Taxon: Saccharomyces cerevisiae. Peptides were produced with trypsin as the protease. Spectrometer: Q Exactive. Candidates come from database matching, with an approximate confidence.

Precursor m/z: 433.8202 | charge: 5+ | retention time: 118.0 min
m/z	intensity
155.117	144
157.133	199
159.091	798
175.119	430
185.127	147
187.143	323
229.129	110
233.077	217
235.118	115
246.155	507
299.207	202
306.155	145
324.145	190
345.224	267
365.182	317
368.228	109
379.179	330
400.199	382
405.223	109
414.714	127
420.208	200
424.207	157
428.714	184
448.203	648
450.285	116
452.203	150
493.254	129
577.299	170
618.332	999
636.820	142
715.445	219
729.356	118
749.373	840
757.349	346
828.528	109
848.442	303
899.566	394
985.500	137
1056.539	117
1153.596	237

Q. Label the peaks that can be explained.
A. 175.119 -> y1, 246.155 -> y2, 345.224 -> y3, 618.332 -> y5, 749.373 -> y6, 848.442 -> y7, 985.500 -> y8, 493.254 -> y8^2, 1056.539 -> y9, 1153.596 -> y10, 577.299 -> y10^2, 299.207 -> b3, 448.203 -> b4, 229.129 -> y2-17, 636.820 -> y11-18^2, 420.208 -> a4, 235.118 -> HP internal, 306.155 -> HPA internal, 324.145 -> WH internal, 405.223 -> PAHV internal, 452.203 -> GAWH internal, 159.091 -> immonium W

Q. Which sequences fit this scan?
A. KVAC(+45.99)IGAWHPAHVMWSVAR
How sure: firm